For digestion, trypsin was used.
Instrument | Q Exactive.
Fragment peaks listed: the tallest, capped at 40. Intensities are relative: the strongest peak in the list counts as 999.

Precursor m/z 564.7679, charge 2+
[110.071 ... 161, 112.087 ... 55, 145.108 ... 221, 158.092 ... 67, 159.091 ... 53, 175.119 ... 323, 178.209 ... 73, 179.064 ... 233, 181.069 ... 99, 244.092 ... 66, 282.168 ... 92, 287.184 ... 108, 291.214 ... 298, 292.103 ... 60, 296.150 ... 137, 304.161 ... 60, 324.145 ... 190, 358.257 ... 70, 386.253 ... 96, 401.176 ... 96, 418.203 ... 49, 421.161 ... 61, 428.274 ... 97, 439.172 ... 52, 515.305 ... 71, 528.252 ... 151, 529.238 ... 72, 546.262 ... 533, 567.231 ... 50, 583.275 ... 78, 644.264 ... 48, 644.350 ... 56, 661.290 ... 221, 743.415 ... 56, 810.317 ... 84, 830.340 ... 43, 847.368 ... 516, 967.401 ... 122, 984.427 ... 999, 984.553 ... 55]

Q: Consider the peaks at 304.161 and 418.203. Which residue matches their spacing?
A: Gap: 114.042 | Match: asparagine (N) | Residue mass: 114.043

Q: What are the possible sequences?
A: {"(itraq4)-HWDQNER": "99%"}

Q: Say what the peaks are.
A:
imm H	110.071
imm R-17	112.087
whole tag	145.108
y1-17	158.092
imm W	159.091
y1	175.119
int. DQ	244.092
b1	282.168
y2	304.161
y3-17	401.176
y3	418.203
y4-18	528.252
y4-17	529.238
y4	546.262
b3	583.275
y5-17	644.264
y5	661.290
y6-17	830.340
y6	847.368

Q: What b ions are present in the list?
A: b1 and b3.